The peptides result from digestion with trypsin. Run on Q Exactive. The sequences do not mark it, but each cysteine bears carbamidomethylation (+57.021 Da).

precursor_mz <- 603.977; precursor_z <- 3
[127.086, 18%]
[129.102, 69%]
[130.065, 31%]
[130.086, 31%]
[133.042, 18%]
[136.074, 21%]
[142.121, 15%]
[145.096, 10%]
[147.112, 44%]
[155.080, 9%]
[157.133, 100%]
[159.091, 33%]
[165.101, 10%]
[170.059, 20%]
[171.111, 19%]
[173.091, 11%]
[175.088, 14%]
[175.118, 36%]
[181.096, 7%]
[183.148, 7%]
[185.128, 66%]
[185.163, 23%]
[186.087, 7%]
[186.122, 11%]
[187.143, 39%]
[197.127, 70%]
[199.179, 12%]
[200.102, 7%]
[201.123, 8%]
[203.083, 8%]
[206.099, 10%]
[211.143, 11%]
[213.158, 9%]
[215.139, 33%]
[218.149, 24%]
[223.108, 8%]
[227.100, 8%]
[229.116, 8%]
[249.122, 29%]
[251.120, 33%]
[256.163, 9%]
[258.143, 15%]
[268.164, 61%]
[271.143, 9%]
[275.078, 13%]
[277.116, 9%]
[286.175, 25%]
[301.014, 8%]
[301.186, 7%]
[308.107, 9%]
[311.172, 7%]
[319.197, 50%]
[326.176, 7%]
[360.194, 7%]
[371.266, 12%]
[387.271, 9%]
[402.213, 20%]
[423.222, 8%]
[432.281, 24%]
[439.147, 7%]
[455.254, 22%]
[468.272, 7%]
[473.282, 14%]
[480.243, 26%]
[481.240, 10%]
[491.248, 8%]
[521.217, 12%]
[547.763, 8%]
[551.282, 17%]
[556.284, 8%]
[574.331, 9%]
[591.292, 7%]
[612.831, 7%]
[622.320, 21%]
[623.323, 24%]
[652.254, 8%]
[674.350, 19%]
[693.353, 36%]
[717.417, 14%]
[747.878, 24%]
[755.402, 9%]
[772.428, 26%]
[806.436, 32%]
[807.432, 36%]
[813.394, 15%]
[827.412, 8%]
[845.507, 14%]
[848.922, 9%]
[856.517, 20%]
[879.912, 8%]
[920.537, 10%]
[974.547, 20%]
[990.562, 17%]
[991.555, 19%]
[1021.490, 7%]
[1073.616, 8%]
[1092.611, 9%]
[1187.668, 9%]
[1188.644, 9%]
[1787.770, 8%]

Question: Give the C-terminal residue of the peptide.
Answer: Lysine, written K.

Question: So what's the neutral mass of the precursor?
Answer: It comes to 1808.909 Da, via (m/z − 1.00728) × 3.

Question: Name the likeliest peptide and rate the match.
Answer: IAMFCNVEKDAVITAK [confident, 99%]

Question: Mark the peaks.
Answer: 129.102 = y1-H2O, 130.086 = y1-NH3, 133.042 = imm. C(cam), 147.112 = y1, 157.133 = a2, 185.128 = b2, 201.123 = y2-NH3, 218.149 = y2, 268.164 = internal-ITA-H2O, 286.175 = internal-ITA, 301.186 = y3-H2O, 319.197 = y3, 432.281 = y4, 439.147 = internal-MFC, 521.217 = internal-FCNV, 674.350 = y12²⁺, 717.417 = y7, 747.878 = y13²⁺, 813.394 = y14²⁺, 845.507 = y8, 848.922 = y15²⁺, 974.547 = y9, 1073.616 = y10, 1187.668 = y11

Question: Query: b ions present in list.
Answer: b2.

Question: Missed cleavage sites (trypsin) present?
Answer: After K9; 1 in total.

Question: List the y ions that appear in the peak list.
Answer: y1, y2, y3, y4, y7, y8, y9, y10, y11, y12, y13, y14 and y15.